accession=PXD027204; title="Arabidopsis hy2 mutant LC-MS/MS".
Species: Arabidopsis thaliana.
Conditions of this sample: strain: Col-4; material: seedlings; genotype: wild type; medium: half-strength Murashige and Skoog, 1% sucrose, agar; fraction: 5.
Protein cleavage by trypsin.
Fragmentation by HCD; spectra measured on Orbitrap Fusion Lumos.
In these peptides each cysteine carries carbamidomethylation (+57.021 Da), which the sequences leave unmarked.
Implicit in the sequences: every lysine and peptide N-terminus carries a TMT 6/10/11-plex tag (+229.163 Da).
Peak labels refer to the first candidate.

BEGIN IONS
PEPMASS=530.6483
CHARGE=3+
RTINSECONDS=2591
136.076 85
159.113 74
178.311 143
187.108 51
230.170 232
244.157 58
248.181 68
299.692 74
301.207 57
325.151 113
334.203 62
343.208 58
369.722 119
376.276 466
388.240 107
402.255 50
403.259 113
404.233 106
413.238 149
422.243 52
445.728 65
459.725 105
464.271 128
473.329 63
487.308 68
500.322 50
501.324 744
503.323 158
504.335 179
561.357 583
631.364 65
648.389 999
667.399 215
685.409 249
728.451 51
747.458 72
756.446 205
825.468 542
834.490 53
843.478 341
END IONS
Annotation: 159.11 [internal-SV-CO], 187.11 [internal-SV], 230.17 [tag ion], 244.16 [y2-NH3++], 301.21 [b1+], 376.28 [y1+], 388.24 [b2+], 473.33 [a3+], 487.31 [y2-NH3+], 501.32 [b3+], 504.34 [y2+], 561.36 [y3+], 631.36 [y4-NH3+], 648.39 [y4+], 667.40 [b5-H2O+], 685.41 [b5+], 728.45 [a6+], 747.46 [y5+], 756.45 [b6+], 825.47 [b7-H2O+], 834.49 [y6+], 843.48 [b7+]
Candidate: ASLPSASVSGQK - 0.99
Error: +2.5 ppm
Share of listed intensity explained: 76%